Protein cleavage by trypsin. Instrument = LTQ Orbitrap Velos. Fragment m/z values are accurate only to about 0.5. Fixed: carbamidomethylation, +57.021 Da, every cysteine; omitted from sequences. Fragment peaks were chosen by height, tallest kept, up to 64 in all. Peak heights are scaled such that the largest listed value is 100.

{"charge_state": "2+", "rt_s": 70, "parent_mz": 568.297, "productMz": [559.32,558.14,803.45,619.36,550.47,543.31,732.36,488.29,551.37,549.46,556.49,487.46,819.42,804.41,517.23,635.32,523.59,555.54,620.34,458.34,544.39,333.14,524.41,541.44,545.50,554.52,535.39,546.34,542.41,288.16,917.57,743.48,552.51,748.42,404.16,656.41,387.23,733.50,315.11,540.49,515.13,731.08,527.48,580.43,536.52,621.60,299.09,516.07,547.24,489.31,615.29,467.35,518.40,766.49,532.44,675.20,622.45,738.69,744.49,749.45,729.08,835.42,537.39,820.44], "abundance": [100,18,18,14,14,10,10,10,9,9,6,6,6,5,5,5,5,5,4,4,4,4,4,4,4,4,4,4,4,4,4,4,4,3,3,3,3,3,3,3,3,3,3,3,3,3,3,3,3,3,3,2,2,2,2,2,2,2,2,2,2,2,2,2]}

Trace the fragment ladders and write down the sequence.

The neutral mass is 1134.579 Da for the 2+ precursor at m/z 568.297.

y series (read from the C-terminus; start 19.018, water plus a proton):
y2 288.16: +269.14 = possibly L/I + R (order not shown)
y3 387.23: +99.07 = V
y4 488.29: +101.06 = T
y5 619.36: +131.07 = M
y6 732.36: +113.00 = L/I
y7 803.45: +71.09 = A
y8 917.57: +114.12 = N
Between the last y ion and the whole peptide (MH+): 218.02 = possibly A + F, or A + M(+15.99), or M + S (order not shown)

b ladder from the N-terminus, baseline proton = 1.007:
b 333.14: +332.13 = an unread stretch
b 404.16: +71.02 = A
b 517.23: +113.07 = L/I

Putting the steps together: (218.02 Da)NALMTV(269.14 Da). This is not a full sequence. Leu and Ile weigh the same, so both are written L.

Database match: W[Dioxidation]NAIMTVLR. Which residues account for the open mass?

218.02 = W[Dioxidation] (calculated 218.069)
269.14 = LR (calculated 269.185)
Peptide mass: 1134.586 Da (calculated).

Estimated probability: 0.90
Identified fragments: y2 (288.16) | y3 (387.23) | y4 (488.29) | y5 (619.36) | y6 (732.36) | y7 (803.45) | y8 (917.57) | b2 (333.14) | b3 (404.16) | b4 (517.23) | b2-H2O (315.11) | precursor-H2O(2+) (559.32) | y4 13C (489.31) | y5 13C (620.34) | y6 13C (733.50) | y7 13C (804.41)